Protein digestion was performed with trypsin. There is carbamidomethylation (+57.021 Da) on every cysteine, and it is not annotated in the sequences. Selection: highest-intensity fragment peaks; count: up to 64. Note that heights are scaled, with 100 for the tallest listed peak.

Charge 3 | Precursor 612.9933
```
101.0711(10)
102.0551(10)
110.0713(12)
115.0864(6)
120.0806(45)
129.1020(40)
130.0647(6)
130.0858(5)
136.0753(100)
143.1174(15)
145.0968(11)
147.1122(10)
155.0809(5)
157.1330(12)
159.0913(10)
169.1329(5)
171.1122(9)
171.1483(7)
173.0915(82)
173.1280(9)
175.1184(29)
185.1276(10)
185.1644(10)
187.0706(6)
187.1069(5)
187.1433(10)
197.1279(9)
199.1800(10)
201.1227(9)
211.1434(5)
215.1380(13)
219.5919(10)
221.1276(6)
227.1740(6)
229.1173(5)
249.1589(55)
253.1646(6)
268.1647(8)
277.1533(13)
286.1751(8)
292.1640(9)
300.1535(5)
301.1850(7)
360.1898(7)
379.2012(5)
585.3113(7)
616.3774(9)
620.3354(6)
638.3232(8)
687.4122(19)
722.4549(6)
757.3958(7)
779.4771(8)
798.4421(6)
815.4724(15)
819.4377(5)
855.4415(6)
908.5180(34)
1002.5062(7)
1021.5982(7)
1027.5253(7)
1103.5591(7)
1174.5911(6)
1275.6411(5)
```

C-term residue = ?
Residue: glycine (G).

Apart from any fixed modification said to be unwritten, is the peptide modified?
No.

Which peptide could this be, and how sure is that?
YLTALTFGNVHGVYKPG, 0.99

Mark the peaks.
m/z 136.08: imm. Y
m/z 173.09: y2+
m/z 249.16: a2+
m/z 120.08: imm. F
m/z 277.15: b2+
m/z 215.14: internal LT
m/z 110.07: imm. H
m/z 157.13: internal AL-CO
m/z 187.14: internal LT-CO
m/z 185.13: internal AL
m/z 197.13: internal LT-H2O
m/z 292.16: internal YK
m/z 638.32: y12++
m/z 286.18: internal LTA
m/z 268.16: internal LTA-H2O
m/z 360.19: b3-H2O+
m/z 1027.53: y10+
m/z 301.19: y3+
m/z 757.40: y7+
m/z 1174.59: y11+
m/z 620.34: y6+
m/z 379.20: y7++
m/z 155.08: y2-H2O+
m/z 1275.64: y12+

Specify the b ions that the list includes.
b2.

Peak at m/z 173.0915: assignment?
m/z 173.0915 represents y2+, namely the last 2 residues (PG), charge 1+.

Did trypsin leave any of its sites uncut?
The peptide contains none.